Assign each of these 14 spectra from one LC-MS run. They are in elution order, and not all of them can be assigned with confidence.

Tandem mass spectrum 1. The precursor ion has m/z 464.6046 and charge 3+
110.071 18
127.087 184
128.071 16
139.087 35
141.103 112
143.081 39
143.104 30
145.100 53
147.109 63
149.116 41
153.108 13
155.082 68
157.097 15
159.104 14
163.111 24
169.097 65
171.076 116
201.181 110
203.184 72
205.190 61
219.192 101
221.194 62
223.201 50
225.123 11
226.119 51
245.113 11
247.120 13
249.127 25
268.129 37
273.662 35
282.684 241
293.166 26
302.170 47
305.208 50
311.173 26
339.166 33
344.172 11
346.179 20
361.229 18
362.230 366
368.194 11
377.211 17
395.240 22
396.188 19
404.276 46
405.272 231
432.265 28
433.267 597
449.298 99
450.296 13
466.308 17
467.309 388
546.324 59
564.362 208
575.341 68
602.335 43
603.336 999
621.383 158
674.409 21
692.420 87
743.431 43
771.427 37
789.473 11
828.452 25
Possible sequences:
1) (itraq8)-GAP(ox)GPAGP(ox)K(itraq8)	0.75
Ion assignments: [(603.336, "b4"), (433.267, "b2"), (362.230, "b1"), (282.684, "y2^2"), (405.272, "a2"), (564.362, "y2"), (127.087, "internal GP-CO"), (621.383, "y3"), (171.076, "internal P(ox)G"), (692.420, "y4"), (155.082, "internal GP"), (575.341, "a4"), (169.097, "internal PA"), (226.119, "internal GPA"), (305.208, "intact tag"), (743.431, "a6"), (143.081, "internal P(ox)G-CO"), (771.427, "b6"), (268.129, "internal P(ox)GP"), (339.166, "internal AP(ox)GP"), (828.452, "b7"), (395.240, "y5^2"), (674.409, "y4-H2O"), (396.188, "internal P(ox)GPAG"), (789.473, "y5")]

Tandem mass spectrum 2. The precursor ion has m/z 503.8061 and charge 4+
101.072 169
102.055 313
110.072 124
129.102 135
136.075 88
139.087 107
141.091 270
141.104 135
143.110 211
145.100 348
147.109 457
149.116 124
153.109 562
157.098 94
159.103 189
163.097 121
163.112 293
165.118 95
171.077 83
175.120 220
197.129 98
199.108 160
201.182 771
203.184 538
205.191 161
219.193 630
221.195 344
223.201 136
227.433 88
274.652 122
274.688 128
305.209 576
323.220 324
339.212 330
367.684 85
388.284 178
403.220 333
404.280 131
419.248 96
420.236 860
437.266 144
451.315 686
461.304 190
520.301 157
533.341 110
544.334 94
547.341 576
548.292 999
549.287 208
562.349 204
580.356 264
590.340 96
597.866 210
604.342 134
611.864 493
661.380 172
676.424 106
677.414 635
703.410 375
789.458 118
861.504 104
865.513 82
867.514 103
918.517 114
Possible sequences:
1) (itraq8)-N(deam)QLK(itraq8)ELPEK(itraq8)	0.98
Precursor mass error: -6.4 ppm
Cleavages seen: 8 of 8
Ion assignments: [(548.292, "b2"), (420.236, "b1"), (451.315, "y1"), (677.414, "y3"), (305.209, "intact tag"), (547.341, "b4^2"), (611.864, "b5^2"), (339.212, "y3^2"), (102.055, "immonium E"), (580.356, "y2"), (562.349, "y2-H2O"), (661.380, "b3"), (101.072, "immonium Q"), (520.301, "a2"), (676.424, "y6^2")]

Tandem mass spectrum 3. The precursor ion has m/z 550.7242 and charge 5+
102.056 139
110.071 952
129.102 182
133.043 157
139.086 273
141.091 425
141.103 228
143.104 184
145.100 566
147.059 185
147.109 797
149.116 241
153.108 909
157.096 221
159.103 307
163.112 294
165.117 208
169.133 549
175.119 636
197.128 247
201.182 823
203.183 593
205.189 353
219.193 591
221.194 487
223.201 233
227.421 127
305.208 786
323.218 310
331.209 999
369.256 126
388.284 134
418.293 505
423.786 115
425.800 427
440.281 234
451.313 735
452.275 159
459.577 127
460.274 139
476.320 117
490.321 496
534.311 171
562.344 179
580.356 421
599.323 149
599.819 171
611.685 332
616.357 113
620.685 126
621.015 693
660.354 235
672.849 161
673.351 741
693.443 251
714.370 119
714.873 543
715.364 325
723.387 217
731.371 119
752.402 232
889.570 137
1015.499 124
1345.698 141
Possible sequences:
1) (itraq8)-LK(itraq8)EC(pam)C(cam)DK(itraq8)PVLEK(itraq8)	0.75
Ion assignments: [(451.313, "y1"), (621.015, "b7^3"), (714.873, "b6^2"), (418.293, "b1"), (490.321, "b3^2"), (425.800, "b2^2"), (580.356, "y2"), (693.443, "y3"), (562.344, "y2-H2O"), (133.043, "immonium C(cam)"), (102.056, "immonium E"), (889.570, "y5")]

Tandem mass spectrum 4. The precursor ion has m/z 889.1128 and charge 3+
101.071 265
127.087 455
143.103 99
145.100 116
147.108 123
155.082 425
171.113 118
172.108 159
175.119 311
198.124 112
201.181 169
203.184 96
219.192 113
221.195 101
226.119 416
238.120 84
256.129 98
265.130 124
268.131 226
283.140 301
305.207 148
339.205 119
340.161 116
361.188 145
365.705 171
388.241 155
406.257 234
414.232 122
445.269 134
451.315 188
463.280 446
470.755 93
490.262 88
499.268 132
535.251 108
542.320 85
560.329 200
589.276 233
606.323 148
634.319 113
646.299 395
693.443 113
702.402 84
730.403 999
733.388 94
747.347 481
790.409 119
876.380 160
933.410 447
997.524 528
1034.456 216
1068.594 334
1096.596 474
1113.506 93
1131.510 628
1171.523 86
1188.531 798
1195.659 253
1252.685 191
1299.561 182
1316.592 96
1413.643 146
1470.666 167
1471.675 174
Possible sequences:
1) (itraq8)-TGPP(ox)GPP(ox)GVVGPQGPTGETGPMGER	0.70
Ion assignments: [(730.403, "b5"), (1188.531, "y12"), (1131.510, "y11"), (997.524, "b8"), (747.347, "y7"), (1096.596, "b9"), (127.087, "internal GP-CO"), (933.410, "y9"), (463.280, "b2"), (155.082, "internal GP"), (226.119, "internal PQ"), (646.299, "y6"), (1068.594, "a9"), (175.119, "y1"), (283.140, "internal GPQ"), (101.071, "immonium Q"), (1195.659, "b10"), (406.257, "b1"), (589.276, "y5"), (268.131, "internal GPP(ox)"), (1034.456, "y10"), (560.329, "b3"), (1252.685, "b11"), (1299.561, "y13-NH3"), (1471.675, "y15 isotope"), (1470.666, "y15"), (876.380, "y8"), (1413.643, "y14"), (361.188, "y3"), (445.269, "b2-H2O"), (340.161, "internal GPQG"), (198.124, "internal PQ-CO"), (535.251, "internal PP(ox)GPP(ox)G"), (256.129, "internal GPT"), (1316.592, "y13"), (1113.506, "y11-H2O"), (542.320, "b3-H2O"), (238.120, "internal GPT-H2O")]

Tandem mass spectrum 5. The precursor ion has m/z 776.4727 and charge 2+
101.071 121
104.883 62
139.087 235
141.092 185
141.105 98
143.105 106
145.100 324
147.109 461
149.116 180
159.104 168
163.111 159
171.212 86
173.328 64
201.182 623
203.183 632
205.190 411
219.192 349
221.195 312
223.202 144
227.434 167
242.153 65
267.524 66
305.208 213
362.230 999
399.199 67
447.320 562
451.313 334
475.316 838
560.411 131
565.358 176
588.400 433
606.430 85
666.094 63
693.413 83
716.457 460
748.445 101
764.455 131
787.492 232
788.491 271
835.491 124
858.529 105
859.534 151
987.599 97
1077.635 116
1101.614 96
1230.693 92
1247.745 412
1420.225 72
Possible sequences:
1) (itraq8)-GLLQAAQNK(itraq8) as its M+1 isotope	0.99
Cleavages seen: 8 of 8
Ion assignments: [(362.230, "b1"), (475.316, "b2"), (447.320, "a2"), (716.457, "b4"), (588.400, "b3"), (451.313, "y1"), (788.491, "b5 isotope"), (787.492, "b5"), (565.358, "y2"), (859.534, "b6 isotope"), (764.455, "y4"), (560.411, "a3"), (835.491, "y5"), (101.071, "immonium Q"), (858.529, "b6"), (693.413, "y3"), (399.199, "internal QAAQ")]

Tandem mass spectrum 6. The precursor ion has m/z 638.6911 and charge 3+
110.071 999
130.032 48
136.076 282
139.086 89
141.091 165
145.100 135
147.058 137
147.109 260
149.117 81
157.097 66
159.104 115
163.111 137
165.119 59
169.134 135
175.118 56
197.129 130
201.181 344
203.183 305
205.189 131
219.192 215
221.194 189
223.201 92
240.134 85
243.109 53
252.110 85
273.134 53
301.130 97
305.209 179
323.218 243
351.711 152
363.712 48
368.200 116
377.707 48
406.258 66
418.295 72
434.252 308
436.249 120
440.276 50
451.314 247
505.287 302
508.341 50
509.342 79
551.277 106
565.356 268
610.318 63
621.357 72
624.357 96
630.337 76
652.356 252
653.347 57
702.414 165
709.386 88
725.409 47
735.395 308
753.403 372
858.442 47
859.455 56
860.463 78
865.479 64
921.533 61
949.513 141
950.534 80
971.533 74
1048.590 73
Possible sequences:
1) (itraq8)-EAFTPVVYHNK(itraq8) as its M+1 isotope	0.99
Cleavages seen: 9 of 10
Ion assignments: [(110.071, "immonium H"), (753.403, "b4"), (735.395, "b4-H2O"), (434.252, "b1"), (505.287, "b2"), (136.076, "immonium Y"), (565.356, "y2"), (652.356, "b3"), (451.314, "y1"), (305.209, "intact tag"), (702.414, "y3"), (351.711, "y3^2"), (949.513, "b6"), (301.130, "internal YH"), (624.357, "a3"), (1048.590, "b7"), (406.258, "a1"), (865.479, "y4"), (921.533, "a6"), (273.134, "internal YH-CO"), (725.409, "a4")]

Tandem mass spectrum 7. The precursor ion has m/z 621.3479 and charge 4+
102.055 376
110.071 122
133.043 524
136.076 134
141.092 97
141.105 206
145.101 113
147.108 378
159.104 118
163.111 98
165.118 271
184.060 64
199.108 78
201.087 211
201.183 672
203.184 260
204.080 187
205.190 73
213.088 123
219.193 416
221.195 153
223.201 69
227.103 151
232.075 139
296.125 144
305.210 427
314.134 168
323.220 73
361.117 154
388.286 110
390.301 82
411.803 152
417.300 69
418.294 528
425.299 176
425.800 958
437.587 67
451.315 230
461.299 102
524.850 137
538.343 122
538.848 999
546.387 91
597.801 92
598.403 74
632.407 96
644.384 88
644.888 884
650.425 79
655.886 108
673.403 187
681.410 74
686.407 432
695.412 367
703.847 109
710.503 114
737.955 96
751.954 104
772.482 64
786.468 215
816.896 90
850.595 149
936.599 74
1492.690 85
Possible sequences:
1) (itraq8)-LK(itraq8)PEPDTLC(cam)AEFK(itraq8) with a sodium ion in place of a proton (+21.982 Da) (unlocalised)	0.90
Ion assignments: [(538.848, "b4^2"), (425.800, "b2^2"), (644.888, "b6^2"), (418.294, "b1"), (133.043, "immonium C(cam)"), (686.407, "b7-H2O^2"), (305.210, "intact tag"), (102.055, "immonium E"), (695.412, "b7^2"), (451.315, "y1"), (314.134, "internal PDT"), (850.595, "b2"), (296.125, "internal PDT-H2O"), (703.847, "y9^2"), (751.954, "b8^2"), (816.896, "y11^2"), (390.301, "a1")]

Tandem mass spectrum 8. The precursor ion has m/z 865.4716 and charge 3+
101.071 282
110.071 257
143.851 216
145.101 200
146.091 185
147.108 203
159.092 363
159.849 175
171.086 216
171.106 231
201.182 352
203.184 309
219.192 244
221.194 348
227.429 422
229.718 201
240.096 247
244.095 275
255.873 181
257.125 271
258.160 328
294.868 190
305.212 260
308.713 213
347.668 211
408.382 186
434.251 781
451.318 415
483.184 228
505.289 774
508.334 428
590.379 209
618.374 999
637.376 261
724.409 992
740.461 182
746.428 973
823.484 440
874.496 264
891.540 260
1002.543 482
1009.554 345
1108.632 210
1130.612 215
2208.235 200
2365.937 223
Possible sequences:
1) (itraq8)-EAIQQQQN(deam)QLVWVSEGK(itraq8)	0.40
2) (itraq8)-EAIQQQQNQLVWVSEGK(itraq8) as its M+1 isotope	0.35
3) (itraq8)-EAIQQQQNQ(deam)LVWVSEGK(itraq8)	0.15
Ion assignments (best match): [(618.374, "b3"), (724.409, "y4"), (746.428, "b4"), (434.251, "b1"), (505.289, "b2"), (1002.543, "b6"), (823.484, "y5"), (508.334, "y2"), (451.318, "y1"), (159.092, "immonium W"), (1009.554, "y6"), (101.071, "immonium Q"), (874.496, "b5"), (637.376, "y3"), (305.212, "intact tag"), (1130.612, "b7"), (1108.632, "y7"), (590.379, "a3")]

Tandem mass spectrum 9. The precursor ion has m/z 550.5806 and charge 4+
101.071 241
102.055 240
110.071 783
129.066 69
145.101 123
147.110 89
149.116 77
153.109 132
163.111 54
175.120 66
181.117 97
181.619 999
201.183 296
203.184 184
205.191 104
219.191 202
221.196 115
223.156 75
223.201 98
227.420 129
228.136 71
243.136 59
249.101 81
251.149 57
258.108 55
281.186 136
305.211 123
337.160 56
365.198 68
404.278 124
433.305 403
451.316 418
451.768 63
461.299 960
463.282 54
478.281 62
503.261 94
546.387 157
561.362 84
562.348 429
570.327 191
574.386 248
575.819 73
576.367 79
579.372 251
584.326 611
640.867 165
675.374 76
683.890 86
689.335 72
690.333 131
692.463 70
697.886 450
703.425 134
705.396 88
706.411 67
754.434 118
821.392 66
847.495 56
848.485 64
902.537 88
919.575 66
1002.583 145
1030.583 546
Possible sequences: unknown

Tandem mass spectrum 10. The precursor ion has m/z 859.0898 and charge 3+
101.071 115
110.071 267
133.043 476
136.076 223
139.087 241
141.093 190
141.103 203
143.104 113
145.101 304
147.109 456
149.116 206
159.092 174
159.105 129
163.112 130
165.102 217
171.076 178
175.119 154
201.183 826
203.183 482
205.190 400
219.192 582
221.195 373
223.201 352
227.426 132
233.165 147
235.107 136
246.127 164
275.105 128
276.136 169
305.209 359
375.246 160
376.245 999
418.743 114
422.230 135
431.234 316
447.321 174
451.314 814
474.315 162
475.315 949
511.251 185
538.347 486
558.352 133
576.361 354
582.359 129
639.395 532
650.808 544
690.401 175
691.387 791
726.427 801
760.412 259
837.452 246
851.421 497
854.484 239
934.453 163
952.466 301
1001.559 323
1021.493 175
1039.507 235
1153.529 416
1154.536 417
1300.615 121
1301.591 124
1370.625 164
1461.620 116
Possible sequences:
1) (itraq8)-AVTDC(cam)TSN(deam)FC(cam)LFQSTSK(itraq8)	0.85
2) (itraq8)-AVTDC(cam)TSNFC(cam)LFQSTSK(itraq8) as its M+1 isotope	0.10
Precursor mass error: -3.1 ppm
Cleavages seen: 16 of 16
Ion assignments (best match): [(376.245, "b1"), (475.315, "b2"), (451.314, "y1"), (726.427, "y4"), (691.387, "b4"), (639.395, "y3"), (851.421, "b5"), (538.347, "y2"), (133.043, "immonium C(cam)"), (1154.536, "b8"), (305.209, "intact tag"), (576.361, "b3"), (1001.559, "y6"), (952.466, "b6"), (837.452, "y5-NH3"), (854.484, "y5"), (1039.507, "b7"), (1021.493, "b7-H2O"), (447.321, "a2"), (934.453, "b6-H2O"), (558.352, "b3-H2O"), (1301.591, "b9"), (1461.620, "b10"), (101.071, "immonium Q"), (418.743, "y5-H2O^2")]

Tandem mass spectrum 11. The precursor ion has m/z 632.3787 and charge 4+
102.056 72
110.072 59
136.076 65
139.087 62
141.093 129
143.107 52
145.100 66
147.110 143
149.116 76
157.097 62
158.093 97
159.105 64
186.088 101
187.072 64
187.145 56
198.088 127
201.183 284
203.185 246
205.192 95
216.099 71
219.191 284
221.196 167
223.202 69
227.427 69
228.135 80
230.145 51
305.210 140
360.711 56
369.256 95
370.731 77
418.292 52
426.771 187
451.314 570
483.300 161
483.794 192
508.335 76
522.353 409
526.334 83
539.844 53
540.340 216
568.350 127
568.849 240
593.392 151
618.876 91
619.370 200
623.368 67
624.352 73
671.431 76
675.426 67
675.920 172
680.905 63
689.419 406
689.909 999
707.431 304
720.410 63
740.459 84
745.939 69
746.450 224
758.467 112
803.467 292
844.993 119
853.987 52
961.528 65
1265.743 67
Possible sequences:
1) (itraq8)-K(itraq8)N(deam)NLGELINTLNAAK(itraq8)	0.95
Precursor mass error: -3.5 ppm
Cleavages seen: 14 of 14
Ion assignments: [(689.909, "b7^2"), (451.314, "y1"), (522.353, "y2"), (689.419, "y4-H2O"), (707.431, "y4"), (803.467, "b9^2"), (568.849, "b5^2"), (746.450, "b8^2"), (540.340, "b4^2"), (483.794, "b3^2"), (426.771, "b2^2"), (593.392, "y3"), (305.210, "intact tag"), (844.993, "b10-H2O^2"), (186.088, "internal NA"), (158.093, "internal NA-CO"), (369.256, "b1^2"), (228.135, "internal NL"), (624.352, "b6-H2O^2"), (102.056, "immonium E"), (1265.743, "b6"), (187.072, "internal GE"), (680.905, "b7-H2O^2"), (853.987, "b10^2")]

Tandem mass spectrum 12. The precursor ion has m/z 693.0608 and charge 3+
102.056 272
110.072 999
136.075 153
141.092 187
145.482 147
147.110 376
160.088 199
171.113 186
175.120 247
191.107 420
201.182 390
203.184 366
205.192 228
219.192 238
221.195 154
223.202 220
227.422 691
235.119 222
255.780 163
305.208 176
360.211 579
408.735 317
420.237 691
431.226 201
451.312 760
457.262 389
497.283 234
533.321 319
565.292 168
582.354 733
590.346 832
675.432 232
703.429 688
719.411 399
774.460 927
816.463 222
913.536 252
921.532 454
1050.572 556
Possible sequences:
1) (itraq8)-DLGLAFEIPPHMK(itraq8) as its M+1 isotope	0.99
Cleavages seen: 12 of 12
Ion assignments: [(110.072, "immonium H"), (774.460, "b5"), (590.346, "b3"), (451.312, "y1"), (582.354, "y2"), (420.237, "b1"), (703.429, "b4"), (360.211, "y3^2"), (1050.572, "b7"), (921.532, "b6"), (719.411, "y3"), (457.262, "y5^2"), (533.321, "b2"), (408.735, "y4^2"), (102.056, "immonium E"), (675.432, "a4"), (235.119, "internal PH"), (816.463, "y4"), (171.113, "internal LG"), (305.208, "intact tag")]

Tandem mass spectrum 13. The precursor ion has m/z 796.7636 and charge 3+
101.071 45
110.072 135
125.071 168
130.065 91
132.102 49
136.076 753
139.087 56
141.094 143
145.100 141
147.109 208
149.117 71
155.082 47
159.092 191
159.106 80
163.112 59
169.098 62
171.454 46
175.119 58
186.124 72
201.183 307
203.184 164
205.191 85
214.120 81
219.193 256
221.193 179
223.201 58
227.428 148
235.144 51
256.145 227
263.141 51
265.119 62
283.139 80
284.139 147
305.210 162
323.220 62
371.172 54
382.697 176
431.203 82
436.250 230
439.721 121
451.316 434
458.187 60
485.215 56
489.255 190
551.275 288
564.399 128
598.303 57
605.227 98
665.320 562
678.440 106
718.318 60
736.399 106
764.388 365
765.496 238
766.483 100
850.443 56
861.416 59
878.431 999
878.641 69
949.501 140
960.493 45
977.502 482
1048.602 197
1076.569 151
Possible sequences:
1) (itraq8)-MN(deam)NVNVVYTPWSNLK(itraq8)	0.95
Precursor mass error: -3.3 ppm
Cleavages seen: 11 of 14
From protein: Coiled-coil domain-containing protein 25 (CCDC25, A0A452DR98)
Ion assignments: [(878.431, "b5"), (136.076, "immonium Y"), (665.320, "b3"), (977.502, "b6"), (451.316, "y1"), (764.388, "b4"), (551.275, "b2"), (436.250, "b1"), (256.145, "internal PW-CO"), (1048.602, "y6"), (159.092, "immonium W"), (305.210, "intact tag"), (1076.569, "b7"), (284.139, "internal PW"), (949.501, "a6"), (564.399, "y2"), (678.440, "y3"), (265.119, "internal YT"), (485.215, "internal PWSN"), (371.172, "internal PWS")]

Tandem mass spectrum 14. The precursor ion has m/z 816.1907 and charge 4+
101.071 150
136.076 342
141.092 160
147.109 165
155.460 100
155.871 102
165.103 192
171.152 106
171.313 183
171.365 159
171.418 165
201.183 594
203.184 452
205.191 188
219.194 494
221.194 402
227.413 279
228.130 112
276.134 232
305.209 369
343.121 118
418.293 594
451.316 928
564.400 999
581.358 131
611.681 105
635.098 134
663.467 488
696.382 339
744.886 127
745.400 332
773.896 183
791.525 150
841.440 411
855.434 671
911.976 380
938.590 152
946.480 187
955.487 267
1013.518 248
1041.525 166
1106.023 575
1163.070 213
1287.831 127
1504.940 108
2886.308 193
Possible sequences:
1) (itraq8)-IYDMDK(itraq8)DGYISN(deam)GELFQVLK(itraq8)	0.90
Precursor mass error: -2.1 ppm
Cleavages seen: 15 of 19
From protein: Protein phosphatase 3 regulatory subunit B, alpha (PPP3R1, A0A8C2QTQ8)
Ion assignments: [(564.400, "y2"), (451.316, "y1"), (855.434, "b9^2"), (418.293, "b1"), (1106.023, "b14^2"), (663.467, "y3"), (911.976, "b10^2"), (305.209, "intact tag"), (136.076, "immonium Y"), (696.382, "b3"), (745.400, "b7^2"), (955.487, "b11^2"), (276.134, "internal FQ"), (946.480, "b11-H2O^2"), (773.896, "b8^2"), (1041.525, "b13^2"), (938.590, "y5"), (101.071, "immonium Q"), (791.525, "y4"), (581.358, "b2")]

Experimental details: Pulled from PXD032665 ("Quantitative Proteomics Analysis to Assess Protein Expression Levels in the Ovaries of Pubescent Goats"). Sample source (organism): Capra hircus. Experimental condition: strain: Anhui white goat; material: ovary; itraq mix: prepubertal and pubertal ovaries. Proteins were cut into peptides with trypsin. The measurements were made on Q Exactive HF.